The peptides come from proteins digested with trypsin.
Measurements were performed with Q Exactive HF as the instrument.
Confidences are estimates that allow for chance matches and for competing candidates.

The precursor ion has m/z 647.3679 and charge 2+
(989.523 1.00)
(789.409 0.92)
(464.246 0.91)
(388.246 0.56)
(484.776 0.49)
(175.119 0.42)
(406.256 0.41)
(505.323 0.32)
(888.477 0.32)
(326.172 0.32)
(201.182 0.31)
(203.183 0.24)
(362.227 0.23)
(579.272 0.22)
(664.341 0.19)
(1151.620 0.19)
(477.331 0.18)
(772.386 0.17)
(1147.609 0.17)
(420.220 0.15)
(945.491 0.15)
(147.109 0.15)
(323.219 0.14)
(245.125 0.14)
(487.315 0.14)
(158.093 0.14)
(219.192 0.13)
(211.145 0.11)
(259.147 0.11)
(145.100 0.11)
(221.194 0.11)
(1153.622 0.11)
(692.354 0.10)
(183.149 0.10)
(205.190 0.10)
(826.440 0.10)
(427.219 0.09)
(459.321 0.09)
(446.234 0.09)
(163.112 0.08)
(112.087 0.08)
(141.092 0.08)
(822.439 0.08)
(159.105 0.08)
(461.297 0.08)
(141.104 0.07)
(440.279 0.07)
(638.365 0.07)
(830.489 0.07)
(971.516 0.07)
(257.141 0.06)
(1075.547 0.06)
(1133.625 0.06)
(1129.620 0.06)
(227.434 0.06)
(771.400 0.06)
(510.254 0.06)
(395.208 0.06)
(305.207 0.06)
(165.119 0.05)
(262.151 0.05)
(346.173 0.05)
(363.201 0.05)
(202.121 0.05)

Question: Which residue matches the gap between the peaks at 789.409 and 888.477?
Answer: Gap 99.068: valine (V), residue mass 99.068.

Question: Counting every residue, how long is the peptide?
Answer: It has 9 residues.

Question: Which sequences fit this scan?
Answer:
#1 (itraq8)-TVPLDTTSR	near certain

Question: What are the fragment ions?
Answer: immonium R-NH3 (112.087) | y1-NH3 (158.093) | y1 (175.119) | int PL-CO (183.149) | int PL (211.145) | y2-NH3 (245.125) | y2 (262.151) | int PLD (326.172) | y3-NH3 (346.173) | y3 (363.201) | y7 2+ (395.208) | b1 (406.256) | int PLDT (427.219) | y4-H2O (446.234) | y4 (464.246) | a2 (477.331) | b2-H2O (487.315) | b2 (505.323) | y5 (579.272) | prec-H2O 2+ (638.365) | y6 (692.354) | y7-H2O (771.400) | y7-NH3 (772.386) | y7 (789.409) | b5 (830.489) | y8 (888.477)